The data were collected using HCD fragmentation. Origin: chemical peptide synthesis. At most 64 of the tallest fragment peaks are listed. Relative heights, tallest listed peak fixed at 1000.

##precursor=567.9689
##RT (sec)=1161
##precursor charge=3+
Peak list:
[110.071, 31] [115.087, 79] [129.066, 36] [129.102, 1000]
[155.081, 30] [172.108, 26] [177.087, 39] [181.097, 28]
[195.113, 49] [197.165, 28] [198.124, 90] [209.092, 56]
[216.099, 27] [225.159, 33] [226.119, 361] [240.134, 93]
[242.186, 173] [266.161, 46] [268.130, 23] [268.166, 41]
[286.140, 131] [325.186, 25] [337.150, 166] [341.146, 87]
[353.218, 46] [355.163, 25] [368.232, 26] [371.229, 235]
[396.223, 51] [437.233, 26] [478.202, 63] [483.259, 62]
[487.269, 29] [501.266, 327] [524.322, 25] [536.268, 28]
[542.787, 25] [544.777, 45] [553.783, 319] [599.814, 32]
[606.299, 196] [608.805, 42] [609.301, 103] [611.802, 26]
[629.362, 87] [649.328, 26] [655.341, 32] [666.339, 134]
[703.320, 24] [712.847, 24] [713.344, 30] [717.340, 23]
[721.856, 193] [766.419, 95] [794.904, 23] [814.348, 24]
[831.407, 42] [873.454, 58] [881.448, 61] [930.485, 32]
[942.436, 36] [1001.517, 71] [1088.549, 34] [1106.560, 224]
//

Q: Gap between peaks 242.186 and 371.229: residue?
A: Observed difference: 129.043. Matching residue: glutamate (E). Residue mass: 129.043.

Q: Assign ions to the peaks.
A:
177.087  y2
501.266  y6
629.362  y7
766.419  y8
881.448  y9
1106.560  y11
553.783  y11 2+
666.339  y13 2+
794.904  y15 2+
242.186  b2
371.229  b3
216.099  y3-H2O
483.259  y6-H2O
1088.549  y11-H2O
544.777  y11-H2O 2+
608.805  y12-H2O 2+
609.301  y12-NH3 2+
721.856  y14-H2O 2+
225.159  b2-NH3
353.218  b3-H2O
129.066  internal GA
155.081  internal PG
198.124  internal PQ-CO
226.119  internal PQ
266.161  internal HK
268.166  internal PGL
325.186  internal PGLG
337.150  internal EPQ-H2O
341.146  internal PQD
355.163  internal EPQ
396.223  internal PGLGA
478.202  internal PQDH
606.299  internal PQDHK
703.320  internal PQPQDH
110.071  imm. H

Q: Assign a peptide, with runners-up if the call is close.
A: LKEPQPQDHKPGLGAS, 99%